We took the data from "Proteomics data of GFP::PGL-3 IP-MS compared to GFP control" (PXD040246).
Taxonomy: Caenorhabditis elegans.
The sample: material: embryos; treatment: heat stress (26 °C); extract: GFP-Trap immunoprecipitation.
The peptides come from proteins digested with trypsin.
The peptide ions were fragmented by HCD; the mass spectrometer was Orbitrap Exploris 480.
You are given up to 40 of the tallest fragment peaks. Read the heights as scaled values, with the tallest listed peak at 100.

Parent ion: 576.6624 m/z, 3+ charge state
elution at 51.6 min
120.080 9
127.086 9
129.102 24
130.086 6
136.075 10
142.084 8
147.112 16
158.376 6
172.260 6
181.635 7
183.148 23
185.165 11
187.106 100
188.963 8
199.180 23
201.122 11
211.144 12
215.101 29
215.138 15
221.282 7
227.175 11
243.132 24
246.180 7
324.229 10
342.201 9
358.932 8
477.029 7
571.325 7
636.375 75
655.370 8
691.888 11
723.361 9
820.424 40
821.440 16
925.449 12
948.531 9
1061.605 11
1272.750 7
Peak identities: 147.112 y1 | 246.180 y2 | 820.424 y6 | 948.531 y7 | 1061.605 y8 | 636.375 y10^2 | 215.101 b2 | 129.102 y1-H2O | 130.086 y1-NH3 | 691.888 y11-H2O^2 | 187.106 a2 | 183.148 internal PI-CO | 199.180 internal IL-CO | 211.144 internal PI | 215.138 internal IE-CO | 227.175 internal IL | 243.132 internal IE | 342.201 internal VIE | 136.075 Imm-Y
Proposed sequence: DVIEPILKPQWYVK, very high, 99%
Chemical formula: C84H130N18O21; Calculated monoisotopic mass: 1726.9658 Da; Precursor error: -0.2 ppm; Matched intensity: 73%; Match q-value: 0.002; Protein: Valine--tRNA ligase (glp-4, Q9U1Q4); Residues: 450-463; Species: Caenorhabditis elegans; Precursor neutral mass: 1726.965 Da; Order not fixed by the main ion series: D1-V2, I3-E4, P5-I6, P9-Y12